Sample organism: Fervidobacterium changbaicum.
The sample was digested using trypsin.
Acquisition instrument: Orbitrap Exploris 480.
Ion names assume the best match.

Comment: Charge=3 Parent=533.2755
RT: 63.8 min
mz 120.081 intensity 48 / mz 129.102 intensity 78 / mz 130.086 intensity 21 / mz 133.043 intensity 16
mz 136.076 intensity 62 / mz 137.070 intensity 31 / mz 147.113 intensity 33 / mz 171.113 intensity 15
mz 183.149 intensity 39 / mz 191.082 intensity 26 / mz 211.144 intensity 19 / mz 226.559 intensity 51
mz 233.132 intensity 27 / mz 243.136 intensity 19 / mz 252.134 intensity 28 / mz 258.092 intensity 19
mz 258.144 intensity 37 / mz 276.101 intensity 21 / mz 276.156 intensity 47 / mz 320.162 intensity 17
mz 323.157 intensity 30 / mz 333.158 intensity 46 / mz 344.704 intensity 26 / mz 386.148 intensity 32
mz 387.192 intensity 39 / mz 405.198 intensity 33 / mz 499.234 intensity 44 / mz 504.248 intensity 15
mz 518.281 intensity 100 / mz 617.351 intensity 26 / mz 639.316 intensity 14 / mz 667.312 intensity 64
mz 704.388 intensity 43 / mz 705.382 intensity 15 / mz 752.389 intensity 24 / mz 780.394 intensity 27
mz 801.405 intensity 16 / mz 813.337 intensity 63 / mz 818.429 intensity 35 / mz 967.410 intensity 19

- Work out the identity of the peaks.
  129.10: y1-H2O; 130.09: y1-NH3; 136.08: Imm-Y; 147.11: y1; 233.13: a2; 243.14: int(IE); 258.14: y2-H2O; 276.16: y2; 387.19: y3-H2O; 405.20: y3; 504.25: b4; 518.28: y4; 617.35: y5; 639.32: a5; 667.31: b5; 704.39: y6; 780.39: b6; 801.41: y7-NH3; 818.43: y7

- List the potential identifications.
  M[+15.9949]IKDYLNSVIEEK (0.99)

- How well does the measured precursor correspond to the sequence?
  The calculated value is m/z 533.2762, and the resulting error is -1.4 ppm.

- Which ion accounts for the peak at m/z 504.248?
  The signal at m/z 504.248 corresponds to b4, namely the first 4 residues (MIKD), charge 1+.

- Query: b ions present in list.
  b4, b5 and b6.